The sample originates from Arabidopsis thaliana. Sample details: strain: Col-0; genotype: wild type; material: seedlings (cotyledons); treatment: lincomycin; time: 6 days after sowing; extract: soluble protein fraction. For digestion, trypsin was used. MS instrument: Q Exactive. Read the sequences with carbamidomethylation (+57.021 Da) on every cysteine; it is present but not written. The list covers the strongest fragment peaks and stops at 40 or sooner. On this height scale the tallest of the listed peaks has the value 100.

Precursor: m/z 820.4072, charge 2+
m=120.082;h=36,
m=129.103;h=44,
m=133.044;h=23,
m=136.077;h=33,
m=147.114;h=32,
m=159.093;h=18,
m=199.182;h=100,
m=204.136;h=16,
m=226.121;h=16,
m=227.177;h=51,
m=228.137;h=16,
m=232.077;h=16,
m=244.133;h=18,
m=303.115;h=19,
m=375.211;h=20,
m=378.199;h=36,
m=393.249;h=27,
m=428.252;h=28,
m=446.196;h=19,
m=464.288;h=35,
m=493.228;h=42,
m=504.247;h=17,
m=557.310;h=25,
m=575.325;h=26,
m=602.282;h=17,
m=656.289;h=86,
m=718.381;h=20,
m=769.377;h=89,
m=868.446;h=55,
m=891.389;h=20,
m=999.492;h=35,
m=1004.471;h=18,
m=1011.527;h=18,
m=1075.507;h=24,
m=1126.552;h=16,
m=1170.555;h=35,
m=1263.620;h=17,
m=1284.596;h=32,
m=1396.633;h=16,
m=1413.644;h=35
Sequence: ILENGNMVIYDSSGK, 0.99
Modified residues: none; Molecular formula: C70H114N18O25S; Theoretical neutral mass: 1638.7923 Da; Precursor error: +4.6 ppm; Share of listed intensity explained: 59%; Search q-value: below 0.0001; Protein: EP1-like glycoprotein 3 (At1g78850, Q9ZVA4); Position in protein: 138-152; Observed mass: 1638.800 Da; Residues whose order the peaks leave open: G5-N6
Explained peaks: 147.114 [y1]; 204.136 [y2]; 378.199 [y4]; 493.228 [y5]; 656.289 [y6]; 769.377 [y7]; 868.446 [y8]; 999.492 [y9]; 1170.555 [y11]; 1284.596 [y12]; 1413.644 [y13]; 227.177 [b2]; 129.103 [y1-H2O]; 199.182 [a2]; 303.115 [int(GNM)]; 136.077 [immonium Y]